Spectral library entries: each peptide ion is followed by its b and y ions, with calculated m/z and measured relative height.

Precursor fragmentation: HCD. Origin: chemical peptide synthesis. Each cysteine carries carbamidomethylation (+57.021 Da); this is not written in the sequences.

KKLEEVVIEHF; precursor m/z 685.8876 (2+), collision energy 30
303.1452=100.0 y(2)
1068.6299=51.5 b(9)
1114.5779=51.5 y(9)
603.3481=41.5 b(10)(2+)
621.8401=37.3 y(10)(2+)
257.1972=33.5 b(2)
432.1878=32.5 y(3)
1001.4938=29.9 y(8)
545.2719=26.0 y(4)
939.5873=18.9 b(8)
727.4349=17.2 b(6)
370.2813=16.3 b(3)
872.4512=15.3 y(7)
826.5033=14.9 b(7)
644.3402=11.8 y(5)
743.4086=10.6 y(6)
166.0863=9.8 y(1)
628.3665=9.5 b(5)
499.3239=6.4 b(4)

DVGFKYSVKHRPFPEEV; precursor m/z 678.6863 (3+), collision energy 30
910.4781=100.0 y(15)(2+)
894.4650=97.1 b(15)(2+)
958.9863=77.1 b(16)(2+)
781.4174=50.8 b(13)(2+)
118.0863=50.6 y(1)
215.1026=42.6 b(2)
1010.5054=37.3 y(8)
808.4332=35.6 y(13)(2+)
473.2242=34.6 y(4)
659.3568=28.4 b(11)(2+)
744.3857=23.6 y(12)(2+)
272.1241=21.4 b(3)
505.7563=20.4 y(8)(2+)

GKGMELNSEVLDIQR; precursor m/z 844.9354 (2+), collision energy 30
1073.5586=100.0 y(9)
1186.6426=67.3 y(10)
959.5156=66.6 y(8)
416.2616=57.5 y(3)
1315.6852=55.0 y(11)
1503.7472=37.9 y(13)
531.2885=33.4 y(4)
644.3726=30.3 y(5)
186.1237=29.9 b(2)
616.3123=26.6 b(6)
743.4410=25.3 y(6)
816.4247=25.2 y(14)(2+)
1273.6093=24.1 b(12)
175.1190=23.9 y(1)
872.4836=23.3 y(7)
374.1856=20.2 b(4)
503.2282=17.3 b(5)
730.3552=16.4 b(7)
1045.4983=16.3 b(10)
1158.5823=13.1 b(11)
303.1775=12.9 y(2)
1386.6934=7.4 b(13)
817.3873=7.0 b(8)
1446.7257=6.7 y(12)
243.1452=4.3 b(3)

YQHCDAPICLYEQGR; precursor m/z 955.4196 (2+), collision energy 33
1135.5564=100.0 y(9)
809.8587=78.6 y(13)(2+)
1206.5936=47.4 y(10)
1321.6205=39.6 y(11)
1481.6511=39.4 y(12)
429.1881=38.1 b(3)
925.4196=24.4 y(7)
775.2828=21.8 b(6)
360.1990=16.9 y(3)
652.3049=14.6 y(5)
704.2457=14.4 b(5)
489.2416=11.4 y(4)
765.3890=10.1 y(6)
292.1292=8.2 b(2)
232.1404=7.4 y(2)
589.2188=6.6 b(4)
1038.5037=6.5 y(8)
175.1190=6.2 y(1)
1618.7101=5.3 y(13)
985.4196=4.2 b(8)
568.2819=2.3 y(9)(2+)
741.3292=1.1 y(12)(2+)

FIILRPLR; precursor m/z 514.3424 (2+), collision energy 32
175.1190=100.0 y(1)
261.1598=95.4 b(2)
385.2558=54.5 y(3)
853.5658=39.8 b(7)
384.2661=31.3 y(6)(2+)
374.2438=24.7 b(3)
767.5250=24.1 y(6)
643.4290=23.9 b(5)
440.8082=19.7 y(7)(2+)
654.4410=14.4 y(5)
327.7241=10.6 y(5)(2+)
541.3569=7.6 y(4)
271.1821=4.7 y(4)(2+)
487.3279=3.2 b(4)
740.4818=2.8 b(6)

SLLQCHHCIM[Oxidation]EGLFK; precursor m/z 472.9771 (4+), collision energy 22
563.5950=100.0 y(13)(3+)
601.2897=13.5 y(14)(3+)
201.1234=10.3 b(2)
724.3176=5.1 y(11)(2+)
147.1128=3.6 y(1)
464.2867=3.5 y(4)
575.7728=3.4 y(9)(2+)
294.1812=3.1 y(2)
525.9003=2.8 y(12)(3+)
432.8597=1.7 b(10)(3+)
788.3469=1.6 y(12)(2+)
593.3293=1.6 y(5)
648.7859=1.6 b(10)(2+)
741.8180=1.4 b(12)(2+)
407.2653=1.0 y(3)

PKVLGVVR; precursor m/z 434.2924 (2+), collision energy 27
642.4297=100.0 y(6)
543.3613=49.8 y(5)
226.1550=36.6 b(2)
430.2773=26.6 y(4)
385.7660=21.6 y(7)(2+)
325.2234=20.9 b(3)
770.5247=17.9 y(7)
175.1190=5.3 y(1)
438.3075=5.1 b(4)
373.2558=1.9 y(3)
594.3973=1.3 b(6)
274.1874=1.1 y(2)
495.3289=1.0 b(5)
693.4658=0.6 b(7)

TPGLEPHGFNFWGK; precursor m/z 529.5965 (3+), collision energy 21
694.8409=100.0 y(12)(2+)
545.2668=86.9 y(9)(2+)
743.3673=32.1 y(13)(2+)
498.2558=26.9 b(5)
199.1077=25.5 b(2)
366.6874=17.6 b(7)(2+)
855.4148=11.1 y(7)
609.7881=6.5 y(10)(2+)
666.3302=5.7 y(11)(2+)
496.7405=5.3 y(8)(2+)
204.1343=4.5 y(2)
369.2133=4.2 b(4)
395.1981=3.7 b(8)(2+)
256.1292=2.6 b(3)
147.1128=2.6 y(1)
599.2880=2.2 b(11)(2+)
525.7538=2.2 b(10)(2+)
720.8384=2.1 b(13)(2+)
651.3250=2.1 y(5)
537.2820=2.0 y(4)
468.7323=1.9 b(9)(2+)
798.3933=1.6 y(6)
390.2136=1.6 y(3)
692.3276=1.5 b(12)(2+)
1089.5265=1.5 y(9)
428.2110=0.8 y(7)(2+)
595.3086=0.8 b(6)
732.3675=0.7 b(7)
1197.5687=0.5 b(11)

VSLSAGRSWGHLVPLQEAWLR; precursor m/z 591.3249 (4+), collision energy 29
675.8675=100.0 b(13)(2+)
674.3621=80.1 y(5)
626.3333=77.9 b(12)(2+)
1012.5574=53.3 y(8)
545.3195=47.3 y(4)
780.9359=45.5 b(15)(2+)
569.7913=43.4 b(11)(2+)
474.2823=43.3 y(3)
506.7823=37.1 y(8)(2+)
802.4206=33.4 y(6)
755.0746=22.3 y(20)(3+)
187.1077=17.3 b(2)
844.9652=16.1 b(16)(2+)
726.0640=14.7 y(19)(3+)
288.2030=13.6 y(2)
175.1190=11.9 y(1)
724.3939=11.5 b(14)(2+)
688.3693=8.8 y(18)(3+)
450.9141=8.8 b(13)(3+)
909.4865=8.6 b(17)(2+)
1350.7277=7.7 b(13)
1251.6593=6.9 b(12)
915.5047=4.5 y(7)
1111.6259=4.5 y(9)
1001.5163=4.0 b(10)
483.2650=3.6 b(14)(3+)
273.1634=3.5 y(4)(2+)
417.8913=2.8 b(12)(3+)
401.7140=2.5 y(6)(2+)
1138.5752=2.3 b(11)
237.6448=2.1 y(3)(2+)
945.0051=2.1 b(18)(2+)
380.1966=1.9 b(11)(3+)
659.3586=1.8 y(17)(3+)
1032.0503=1.7 y(18)(2+)
758.4155=1.6 b(8)
846.4545=1.5 y(14)(2+)
606.6601=1.3 b(17)(3+)
944.4948=1.3 b(9)
1224.7100=1.2 y(10)
458.2560=1.0 y(7)(2+)
458.2609=1.0 b(5)